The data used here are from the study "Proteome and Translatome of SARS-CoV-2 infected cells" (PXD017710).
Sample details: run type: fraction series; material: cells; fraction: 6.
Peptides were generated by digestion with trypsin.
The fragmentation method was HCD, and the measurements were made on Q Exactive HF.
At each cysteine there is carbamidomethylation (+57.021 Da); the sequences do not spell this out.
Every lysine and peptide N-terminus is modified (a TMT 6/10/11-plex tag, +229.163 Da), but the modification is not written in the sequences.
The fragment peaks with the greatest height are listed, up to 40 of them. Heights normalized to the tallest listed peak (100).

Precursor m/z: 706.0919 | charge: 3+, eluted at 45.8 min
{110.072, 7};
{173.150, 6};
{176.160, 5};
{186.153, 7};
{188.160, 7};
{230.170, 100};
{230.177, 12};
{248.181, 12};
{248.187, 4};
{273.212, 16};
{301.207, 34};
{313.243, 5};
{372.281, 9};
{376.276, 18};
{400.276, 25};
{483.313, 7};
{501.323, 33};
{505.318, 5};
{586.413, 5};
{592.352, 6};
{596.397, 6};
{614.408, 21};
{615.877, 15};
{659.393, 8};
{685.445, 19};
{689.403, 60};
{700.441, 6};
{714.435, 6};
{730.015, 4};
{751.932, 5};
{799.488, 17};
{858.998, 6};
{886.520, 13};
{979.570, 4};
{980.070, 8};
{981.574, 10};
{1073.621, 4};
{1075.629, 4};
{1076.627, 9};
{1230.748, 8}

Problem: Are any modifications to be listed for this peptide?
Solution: Nope.

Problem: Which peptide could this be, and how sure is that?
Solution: AVTIANSPSKPSEK
P(correct): 0.99
Lower-ranked matches: none

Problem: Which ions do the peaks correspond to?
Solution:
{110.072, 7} [unassigned];
{173.150, 6} [unassigned];
{176.160, 5} [unassigned];
{186.153, 7} [unassigned];
{188.160, 7} [unassigned];
{230.170, 100} [tag ion];
{230.177, 12} [unassigned];
{248.181, 12} [unassigned];
{248.187, 4} [unassigned];
{273.212, 16} [a1];
{301.207, 34} [b1];
{313.243, 5} [unassigned];
{372.281, 9} [a2];
{376.276, 18} [y1];
{400.276, 25} [b2];
{483.313, 7} [b3-H2O];
{501.323, 33} [b3];
{505.318, 5} [y2];
{586.413, 5} [a4];
{592.352, 6} [y3];
{596.397, 6} [b4-H2O];
{614.408, 21} [b4];
{615.877, 15} [y7²⁺];
{659.393, 8} [y8²⁺];
{685.445, 19} [b5];
{689.403, 60} [y4];
{700.441, 6} [unassigned];
{714.435, 6} [b10²⁺];
{730.015, 4} [unassigned];
{751.932, 5} [y10²⁺];
{799.488, 17} [b6];
{858.998, 6} [y12²⁺];
{886.520, 13} [b7];
{979.570, 4} [unassigned];
{980.070, 8} [unassigned];
{981.574, 10} [unassigned];
{1073.621, 4} [unassigned];
{1075.629, 4} [unassigned];
{1076.627, 9} [unassigned];
{1230.748, 8} [y7]